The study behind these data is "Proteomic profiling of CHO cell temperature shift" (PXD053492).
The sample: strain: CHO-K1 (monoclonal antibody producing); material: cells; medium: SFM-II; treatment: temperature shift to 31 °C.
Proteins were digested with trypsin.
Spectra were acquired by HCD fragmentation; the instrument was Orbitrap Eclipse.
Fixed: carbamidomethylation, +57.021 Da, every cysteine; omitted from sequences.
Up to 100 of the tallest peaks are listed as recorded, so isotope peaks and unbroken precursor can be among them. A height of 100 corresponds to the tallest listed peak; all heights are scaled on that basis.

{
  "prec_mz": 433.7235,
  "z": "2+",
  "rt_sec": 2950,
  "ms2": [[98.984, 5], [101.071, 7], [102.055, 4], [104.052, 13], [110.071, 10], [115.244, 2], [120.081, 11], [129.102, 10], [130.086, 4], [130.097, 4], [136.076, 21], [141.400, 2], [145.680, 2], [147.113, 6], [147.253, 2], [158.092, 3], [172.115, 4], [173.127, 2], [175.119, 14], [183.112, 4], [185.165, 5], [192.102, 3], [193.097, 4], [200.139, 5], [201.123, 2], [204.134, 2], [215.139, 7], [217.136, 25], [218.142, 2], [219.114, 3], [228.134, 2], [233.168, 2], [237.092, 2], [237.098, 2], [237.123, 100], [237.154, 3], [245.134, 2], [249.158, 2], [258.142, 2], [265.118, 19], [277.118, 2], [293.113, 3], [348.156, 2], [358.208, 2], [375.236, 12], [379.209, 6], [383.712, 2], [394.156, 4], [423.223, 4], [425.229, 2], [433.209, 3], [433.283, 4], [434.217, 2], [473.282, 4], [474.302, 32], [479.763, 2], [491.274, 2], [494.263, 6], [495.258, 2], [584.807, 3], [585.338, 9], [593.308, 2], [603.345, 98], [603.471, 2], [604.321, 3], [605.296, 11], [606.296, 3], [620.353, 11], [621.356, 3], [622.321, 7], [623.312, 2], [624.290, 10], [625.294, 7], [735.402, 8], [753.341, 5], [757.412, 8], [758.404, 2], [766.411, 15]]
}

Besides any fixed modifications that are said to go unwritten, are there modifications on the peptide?
Nope.

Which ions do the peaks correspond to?
* 147.113 = y1 +K
* 423.223 = y3 +FE
* 494.263 = y4 +A
* 622.321 = y5 +Q
* 735.402 = y6 +L
* 245.134 = b2 +ML
* 129.102 = y1-H2O
* 130.086 = y1-NH3
* 258.142 = y2-H2O
* 605.296 = y5-NH3
* 217.136 = a2
* 101.071 = Imm-Q
* 102.055 = Imm-E
* 104.052 = Imm-M
* 120.081 = Imm-F
* 218.142 = a2 isotope
* 606.296 = y5-NH3 isotope

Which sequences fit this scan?
MLQAFEK
Estimated confidence: 0.98
Likely also present: TYEVSLR, charge 2, m/z 434.23; its peaks: y1 175.119, b2 265.118, y3 375.236, y4 474.302, y5 603.345, y6 766.411